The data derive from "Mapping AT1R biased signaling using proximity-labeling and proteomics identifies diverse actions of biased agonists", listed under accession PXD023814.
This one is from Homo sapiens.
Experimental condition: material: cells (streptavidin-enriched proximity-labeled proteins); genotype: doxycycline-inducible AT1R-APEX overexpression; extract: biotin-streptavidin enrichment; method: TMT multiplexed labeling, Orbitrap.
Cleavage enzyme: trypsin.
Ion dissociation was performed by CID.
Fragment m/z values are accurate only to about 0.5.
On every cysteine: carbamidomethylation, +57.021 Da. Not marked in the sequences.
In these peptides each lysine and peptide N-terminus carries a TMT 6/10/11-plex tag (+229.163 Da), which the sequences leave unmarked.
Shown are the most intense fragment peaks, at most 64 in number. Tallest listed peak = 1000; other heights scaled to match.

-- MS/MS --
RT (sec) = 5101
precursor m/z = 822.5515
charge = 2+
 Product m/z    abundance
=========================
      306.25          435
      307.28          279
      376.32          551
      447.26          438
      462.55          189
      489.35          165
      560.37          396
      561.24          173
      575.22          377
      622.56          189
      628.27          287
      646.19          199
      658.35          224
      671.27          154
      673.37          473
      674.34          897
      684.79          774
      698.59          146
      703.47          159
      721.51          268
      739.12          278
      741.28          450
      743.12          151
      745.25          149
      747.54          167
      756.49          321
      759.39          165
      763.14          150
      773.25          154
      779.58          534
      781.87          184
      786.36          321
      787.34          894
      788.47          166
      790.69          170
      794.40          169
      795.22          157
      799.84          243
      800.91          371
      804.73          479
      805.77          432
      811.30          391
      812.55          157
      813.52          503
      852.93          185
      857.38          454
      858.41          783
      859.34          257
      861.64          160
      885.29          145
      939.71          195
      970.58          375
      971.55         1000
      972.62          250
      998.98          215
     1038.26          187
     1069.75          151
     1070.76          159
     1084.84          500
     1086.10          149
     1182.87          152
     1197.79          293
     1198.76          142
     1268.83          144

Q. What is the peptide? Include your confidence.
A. TMLVLALLLAK (0.99)

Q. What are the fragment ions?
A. 376.32 [y1+], 447.26 [y2+], 560.37 [y3+], 673.37 [y4+], 786.36 [y5+], 857.38 [y6+], 970.58 [y7+], 1069.75 [y8+], 1182.87 [y9+], 575.22 [b3+], 674.34 [b4+], 787.34 [b5+], 858.41 [b6+], 971.55 [b7+], 1197.79 [b9+], 1268.83 [b10+], 759.39 [a5+], 813.52 [parent-H2O++], 561.24 [y3+ iso1], 788.47 [b5+ iso1], 859.34 [b6+ iso1], 972.62 [b7+ iso1], 1198.76 [b9+ iso1]

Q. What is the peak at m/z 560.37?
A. m/z 560.37 = y3+; the last 3 residues (LAK), charge 1+.

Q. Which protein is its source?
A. BH3-interacting domain death agonist (BID, P55957), residues 147 to 157.

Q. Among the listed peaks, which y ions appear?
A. y1, y2, y3, y4, y5, y6, y7, y8 and y9.

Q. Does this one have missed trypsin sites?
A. Zero.